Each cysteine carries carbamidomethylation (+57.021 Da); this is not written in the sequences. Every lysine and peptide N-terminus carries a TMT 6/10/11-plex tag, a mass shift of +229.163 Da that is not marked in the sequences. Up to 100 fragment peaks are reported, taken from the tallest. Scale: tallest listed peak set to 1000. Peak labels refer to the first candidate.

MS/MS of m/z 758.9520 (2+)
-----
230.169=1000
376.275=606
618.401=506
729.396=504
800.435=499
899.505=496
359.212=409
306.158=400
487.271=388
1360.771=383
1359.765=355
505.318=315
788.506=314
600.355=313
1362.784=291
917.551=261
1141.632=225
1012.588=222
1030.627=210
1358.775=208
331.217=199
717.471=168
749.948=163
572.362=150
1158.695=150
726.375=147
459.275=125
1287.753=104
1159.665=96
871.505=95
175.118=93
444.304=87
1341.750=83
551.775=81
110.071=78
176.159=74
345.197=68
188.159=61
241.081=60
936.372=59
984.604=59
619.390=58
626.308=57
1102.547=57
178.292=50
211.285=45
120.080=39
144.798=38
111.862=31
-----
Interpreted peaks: 230.169 whole tag, 376.275 y1, 618.401 y3, 729.396 b4, 800.435 b5, 899.505 b6, 359.212 b1, 487.271 b2, 505.318 y2, 788.506 y5, 600.355 b3, 917.551 y6, 1141.632 b8, 1012.588 b7, 1030.627 y7, 331.217 a1, 717.471 y4, 749.948 precursor-H2O 2+, 572.362 a3, 1158.695 y8, 459.275 y6 2+, 871.505 a6
Best candidate: EQLEAVLEK [0.99]
Formula: C62[13C]8H119N13[15N]2O21
Monoisotopic mass: 1515.8914 Da
Precursor error: -1.3 ppm
Bond coverage: 8 of 8
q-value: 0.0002
Protein match: Transmembrane protein 94 (Tmem94, Q7TSH8)
Location: 28-36
Taxon: Mus musculus
Observed mass: 1515.889 Da

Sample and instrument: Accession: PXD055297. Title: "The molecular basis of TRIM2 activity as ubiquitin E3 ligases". Species listed for the study: Homo sapiens and Mus musculus. Conditions of this sample: method: TMT isobaric labelling, high pH reversed-phase fractionation, nanoLC-MS/MS DDA; fraction: fraction 10. The sample was digested using trypsin. Fragmentation = HCD.